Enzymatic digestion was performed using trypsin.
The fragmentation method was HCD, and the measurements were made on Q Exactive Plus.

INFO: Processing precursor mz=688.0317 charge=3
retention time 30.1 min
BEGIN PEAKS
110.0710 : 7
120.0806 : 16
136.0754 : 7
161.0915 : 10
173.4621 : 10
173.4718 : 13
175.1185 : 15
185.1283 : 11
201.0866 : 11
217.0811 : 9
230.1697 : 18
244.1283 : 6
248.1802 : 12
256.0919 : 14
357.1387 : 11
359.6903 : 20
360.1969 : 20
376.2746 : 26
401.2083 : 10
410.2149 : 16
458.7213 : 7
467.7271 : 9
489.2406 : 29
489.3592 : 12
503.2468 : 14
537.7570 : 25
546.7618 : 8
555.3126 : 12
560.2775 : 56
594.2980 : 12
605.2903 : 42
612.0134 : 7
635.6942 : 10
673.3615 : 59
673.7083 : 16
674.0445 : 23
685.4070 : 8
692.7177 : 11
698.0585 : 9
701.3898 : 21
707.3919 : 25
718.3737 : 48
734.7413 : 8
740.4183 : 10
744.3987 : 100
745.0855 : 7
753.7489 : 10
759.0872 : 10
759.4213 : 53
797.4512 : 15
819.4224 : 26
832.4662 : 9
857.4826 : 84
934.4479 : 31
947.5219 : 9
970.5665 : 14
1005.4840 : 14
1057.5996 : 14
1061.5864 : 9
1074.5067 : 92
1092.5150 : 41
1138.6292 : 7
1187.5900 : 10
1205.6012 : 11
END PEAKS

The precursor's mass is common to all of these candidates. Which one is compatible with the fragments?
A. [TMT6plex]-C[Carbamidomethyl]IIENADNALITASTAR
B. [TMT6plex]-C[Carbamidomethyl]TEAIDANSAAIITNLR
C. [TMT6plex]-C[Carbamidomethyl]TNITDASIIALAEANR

It's C: [TMT6plex]-C[Carbamidomethyl]TNITDASIIALAEANR. In terms of matched b and y ions, the counts are 1 for A, 1 for B and 16 for C.

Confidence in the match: 0.99
What each peak is:
175.1185,y1
185.1283,int IA
201.0866,int AE
217.0811,int TD
230.1697,intact tag
360.1969,y3
489.2406,y4
560.2775,y5
605.2903,b3
673.3615,y6
718.3737,b4
744.3987,y7
819.4224,b5
857.4826,y8
934.4479,b6
970.5665,y9
1005.4840,b7
1057.5996,y10
1074.5067,b8-H2O
1092.5150,b8
1187.5900,b9-H2O
1205.6012,b9